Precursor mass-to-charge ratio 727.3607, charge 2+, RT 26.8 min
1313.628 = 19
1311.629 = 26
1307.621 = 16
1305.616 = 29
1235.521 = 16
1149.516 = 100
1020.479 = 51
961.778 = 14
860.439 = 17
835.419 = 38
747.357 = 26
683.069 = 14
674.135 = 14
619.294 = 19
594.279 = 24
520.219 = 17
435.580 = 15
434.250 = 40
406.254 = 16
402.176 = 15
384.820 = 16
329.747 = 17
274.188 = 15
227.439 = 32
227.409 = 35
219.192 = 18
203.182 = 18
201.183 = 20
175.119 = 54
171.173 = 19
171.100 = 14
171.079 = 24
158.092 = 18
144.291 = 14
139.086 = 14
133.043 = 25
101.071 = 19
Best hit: [iTRAQ8plex]-EC[Carbamidomethyl]LQVGC[Carbamidomethyl]QR, confident
Modified residues: an iTRAQ 8-plex tag on the N-terminus, carbamidomethylation on C2 and carbamidomethylation on C7 | Mass error: -3.6 ppm | Share of listed intensity explained: 40% | Backbone bonds with an ion: 5 of 8 | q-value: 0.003 | Neutral mass: 1452.707 Da | Order not fixed by the main ion series: V5-Q8
Peak identities:
1313.628 = 19 unknown
1311.629 = 26 unknown
1307.621 = 16 unknown
1305.616 = 29 unknown
1235.521 = 16 unknown
1149.516 = 100 unknown
1020.479 = 51 y_8+
961.778 = 14 unknown
860.439 = 17 y_7+
835.419 = 38 b_4+
747.357 = 26 y_6+
683.069 = 14 unknown
674.135 = 14 unknown
619.294 = 19 y_5+
594.279 = 24 b_2+
520.219 = 17 unknown
435.580 = 15 unknown
434.250 = 40 b_1+
406.254 = 16 a_1+
402.176 = 15 int C[Carbamidomethyl]LQ
384.820 = 16 unknown
329.747 = 17 unknown
274.188 = 15 unknown
227.439 = 32 unknown
227.409 = 35 unknown
219.192 = 18 unknown
203.182 = 18 unknown
201.183 = 20 unknown
175.119 = 54 y_1+
171.173 = 19 unknown
171.100 = 14 unknown
171.079 = 24 unknown
158.092 = 18 y_1-NH3+
144.291 = 14 unknown
139.086 = 14 unknown
133.043 = 25 imm(C(cam))
101.071 = 19 imm(Q)

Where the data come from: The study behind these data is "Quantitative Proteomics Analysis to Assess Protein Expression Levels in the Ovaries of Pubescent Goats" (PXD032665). Derived from Capra hircus. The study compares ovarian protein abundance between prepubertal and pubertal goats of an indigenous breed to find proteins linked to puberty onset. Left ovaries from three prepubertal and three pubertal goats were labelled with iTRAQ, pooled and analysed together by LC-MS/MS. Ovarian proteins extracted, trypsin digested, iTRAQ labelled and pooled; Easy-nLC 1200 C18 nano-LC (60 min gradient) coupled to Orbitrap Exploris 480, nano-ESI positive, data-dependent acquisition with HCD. Sample conditions: strain: Anhui white goat; material: ovary; itraq mix: prepubertal and pubertal ovaries. The proteins underwent trypsin digestion.